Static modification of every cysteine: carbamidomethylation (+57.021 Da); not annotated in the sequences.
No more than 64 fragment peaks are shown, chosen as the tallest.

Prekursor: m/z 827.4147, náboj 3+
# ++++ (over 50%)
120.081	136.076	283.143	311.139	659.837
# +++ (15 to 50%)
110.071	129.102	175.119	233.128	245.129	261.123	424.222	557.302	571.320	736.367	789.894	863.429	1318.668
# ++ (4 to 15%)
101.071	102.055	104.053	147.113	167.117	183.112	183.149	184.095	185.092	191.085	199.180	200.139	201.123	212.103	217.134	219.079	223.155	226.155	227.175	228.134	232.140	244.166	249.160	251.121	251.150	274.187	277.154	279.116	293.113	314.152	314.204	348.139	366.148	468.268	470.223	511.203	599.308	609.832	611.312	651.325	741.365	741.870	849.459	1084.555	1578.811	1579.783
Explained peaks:
m/z 104.053: imm. M
m/z 110.071: imm. H
m/z 120.081: imm. F
m/z 136.076: imm. Y
m/z 175.119: y1+
m/z 183.112: internal-LS-H2O
m/z 185.092: internal-PS
m/z 191.085: internal-SM-CO
m/z 199.180: internal-LL-CO
m/z 201.123: internal-LS
m/z 217.134: internal-FP-CO
m/z 219.079: internal-SM
m/z 223.155: internal-LH-CO
m/z 227.175: internal-LL
m/z 233.128: internal-PY-CO
m/z 245.129: internal-FP
m/z 249.160: internal-YL-CO
m/z 251.121: internal-MF-CO
m/z 251.150: internal-LH
m/z 261.123: internal-PY
m/z 274.187: y2+
m/z 277.154: internal-YL
m/z 279.116: internal-MF
m/z 283.143: a2+
m/z 311.139: b2+
m/z 348.139: internal-SMF-H2O
m/z 366.148: internal-SMF
m/z 424.222: b3+
m/z 468.268: y4+
m/z 470.223: internal-PSGK[Succinyl]
m/z 599.308: y5+
m/z 611.312: y10++
m/z 651.325: y11-NH3++
m/z 659.837: y11++
m/z 736.367: y6+
m/z 741.365: y12++
m/z 741.870: y12++ isotope
m/z 789.894: y13++
m/z 863.429: y14++
m/z 1318.668: y11+
Plausible peptides:
1. FYLLSMFPYPSGK[Succinyl]LHMGHVR, probability 99%
Modified residues: succinylation on K13 | Chemical formula: C117H170N28O28S2 | Calculated monoisotopic mass: 2479.2181 Da | Backbone bonds with an ion: 12 of 19 | Source protein: Probable leucine--tRNA ligase, mitochondrial (Lars2, Q8VDC0) | Species: Mus musculus | Precursor neutral mass: 2479.222 Da

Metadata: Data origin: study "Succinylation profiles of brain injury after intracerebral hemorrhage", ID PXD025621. Organism of origin: Mus musculus. The study asks how lysine succinylation of brain proteins changes after intracerebral hemorrhage in mice. Hemorrhage was induced by collagenase injection into the left striatum, with saline-injected sham controls. Brain tissue was taken 3 days later for label-free quantitative succinylproteomics, with three biological replicates per group. Protein digestion was performed with trypsin. Acquisition: HCD on Q Exactive HF.